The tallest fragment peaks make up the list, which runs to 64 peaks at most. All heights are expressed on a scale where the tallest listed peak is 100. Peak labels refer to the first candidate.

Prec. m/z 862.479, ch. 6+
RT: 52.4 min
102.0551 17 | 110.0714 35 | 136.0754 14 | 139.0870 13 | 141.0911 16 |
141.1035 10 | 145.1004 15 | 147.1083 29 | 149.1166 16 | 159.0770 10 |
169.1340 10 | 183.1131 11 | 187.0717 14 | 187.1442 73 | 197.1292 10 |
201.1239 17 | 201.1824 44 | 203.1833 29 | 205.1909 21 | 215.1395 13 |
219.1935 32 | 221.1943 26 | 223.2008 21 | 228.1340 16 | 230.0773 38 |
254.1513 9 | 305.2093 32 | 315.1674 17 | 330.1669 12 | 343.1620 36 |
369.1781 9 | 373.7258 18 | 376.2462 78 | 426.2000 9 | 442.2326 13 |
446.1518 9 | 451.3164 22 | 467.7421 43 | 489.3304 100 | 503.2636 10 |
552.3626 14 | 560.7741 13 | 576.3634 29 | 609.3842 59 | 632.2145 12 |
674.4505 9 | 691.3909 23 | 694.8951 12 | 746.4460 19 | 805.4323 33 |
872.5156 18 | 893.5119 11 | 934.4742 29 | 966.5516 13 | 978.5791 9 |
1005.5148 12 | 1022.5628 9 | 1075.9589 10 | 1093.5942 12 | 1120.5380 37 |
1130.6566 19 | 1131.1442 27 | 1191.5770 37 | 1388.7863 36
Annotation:
451.3164: y1+ +K[+304.2054]
552.3626: y2+ +T
609.3842: y3+ +G
746.4460: y4+ +H
373.7258: y4++
893.5119: y5+ +F
1022.5628: y6+ +E
1093.5942: y7+ +A
1388.7863: y10+ +PVV
694.8951: y10++
376.2462: b1+ +[+304.2054]-A
489.3304: b2+ +I
576.3634: b3+ +S
691.3909: b4+ +N[+0.9840]
805.4323: b5+ +N
934.4742: b6+ +E
1005.5148: b7+ +A
1120.5380: b8+ +D
1191.5770: b9+ +A
503.2636: y6-NH3++
159.0770: int GT
169.1340: int PV-CO
183.1131: int IS-H2O
187.0717: int AD
187.1442: int TL-CO
197.1292: int PV
201.1239: int IS
215.1395: int TL
228.1340: int NL
230.0773: int N[+0.9840]N
330.1669: int TLD
343.1620: int LDGG
446.1518: int SN[+0.9840]NE
674.4505: int AGLK[+304.2054]
102.0551: Imm-E
110.0714: Imm-H
136.0754: Imm-Y
305.2093: cleaved tag
Candidates, best first:
* [+304.2054]-AISN[+0.9840]NEADAVTLDGGLVYEAGLK[+304.2054]PNNLK[+304.2054]PVVAEFHGTK[+304.2054], probability 85%
Mods: an iTRAQ 8-plex tag on the N-terminus, deamidation on N4, an iTRAQ 8-plex tag on K23, an iTRAQ 8-plex tag on K28 and an iTRAQ 8-plex tag on K38; Elemental formula: C203[13C]28H374N58[15N]4O70; Theoretical neutral mass: 5168.8433 Da; Bonds covered: 17 of 37; Residues whose order the peaks leave open: V10-K28, P29-V31

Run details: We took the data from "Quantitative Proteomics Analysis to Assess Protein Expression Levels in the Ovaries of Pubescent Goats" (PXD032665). The sample derives from Capra hircus. Peptides were generated by digestion with trypsin. The instrument in this experiment was Q Exactive HF.